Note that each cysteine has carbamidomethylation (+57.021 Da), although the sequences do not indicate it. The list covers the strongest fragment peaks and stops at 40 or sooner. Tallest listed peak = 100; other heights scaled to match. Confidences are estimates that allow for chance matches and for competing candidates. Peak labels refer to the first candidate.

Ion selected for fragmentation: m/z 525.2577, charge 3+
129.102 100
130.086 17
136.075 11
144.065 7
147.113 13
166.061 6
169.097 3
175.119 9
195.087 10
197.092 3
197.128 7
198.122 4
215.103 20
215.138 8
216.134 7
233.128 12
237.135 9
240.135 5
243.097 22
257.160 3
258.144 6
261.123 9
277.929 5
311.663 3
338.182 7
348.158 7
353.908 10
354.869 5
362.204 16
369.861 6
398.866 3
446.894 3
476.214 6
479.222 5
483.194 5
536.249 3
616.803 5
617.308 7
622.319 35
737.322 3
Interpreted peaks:
ion	m/z
y1	147.113
y3	362.204
y5	622.319
y5^2+	311.663
y11^2+	616.803
b2	243.097
b4	479.222
b5	536.249
b7	737.322
y1-18	129.102
y1-17	130.086
y2-18	257.160
y2-17	258.144
a2	215.103
int PYS	348.158
int PYSQ	476.214
imm(Y)	136.075
y11^2+ iso1	617.308
ID: (+42.01)-AEVHGSNSKPYSQK - probable, 85%; none of these - unlikely, 15%
Modifications: acetylation on the N-terminus; Explained intensity: 67%; Bond coverage: 8 of 13; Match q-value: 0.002; Source protein: Large ribosomal subunit protein uL4 (rplD, P61070); Species: Treponema denticola; Precursor neutral mass: 1572.751 Da; Residues whose order the peaks leave open: A1-E2, S6-N7, S8-K9, P10-Y11, S12-Q13

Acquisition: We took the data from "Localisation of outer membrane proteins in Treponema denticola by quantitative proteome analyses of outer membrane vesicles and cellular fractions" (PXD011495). Sample organism: Treponema denticola ATCC 35405. Conditions of this sample: strain: ATCC 35405. Protease for the digest: trypsin. Data acquired on Q Exactive.